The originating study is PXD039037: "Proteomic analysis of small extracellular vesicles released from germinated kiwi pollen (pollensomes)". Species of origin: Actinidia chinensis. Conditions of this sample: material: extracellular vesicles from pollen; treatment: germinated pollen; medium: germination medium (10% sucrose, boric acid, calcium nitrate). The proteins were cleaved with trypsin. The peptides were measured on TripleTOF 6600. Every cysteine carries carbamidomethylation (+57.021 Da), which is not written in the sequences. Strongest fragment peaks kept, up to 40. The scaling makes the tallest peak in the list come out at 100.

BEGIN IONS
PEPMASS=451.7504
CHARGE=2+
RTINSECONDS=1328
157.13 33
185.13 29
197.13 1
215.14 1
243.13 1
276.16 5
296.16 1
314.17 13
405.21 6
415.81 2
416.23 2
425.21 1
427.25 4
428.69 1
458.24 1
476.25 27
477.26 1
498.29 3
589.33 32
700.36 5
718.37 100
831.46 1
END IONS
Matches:
#1 AIELAETR (confidence 99%)
Modifications: none | Theoretical neutral mass: 901.4869 Da | Error: -0.7 ppm | Intensity explained: 98% | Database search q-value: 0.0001 | Order not fixed by the main ion series: T7-R8
Fragment ions: 157.13 = a2 | 185.13 = b2 | 215.14 = int(IE-28) | 243.13 = int(IE) | 276.16 = y2 | 296.16 = b3-18 | 314.17 = b3 | 405.21 = y3 | 416.23 = y7^2 | 427.25 = b4 | 458.24 = y4-18 | 476.25 = y4 | 498.29 = b5 | 589.33 = y5 | 700.36 = y6-18 | 718.37 = y6 | 831.46 = y7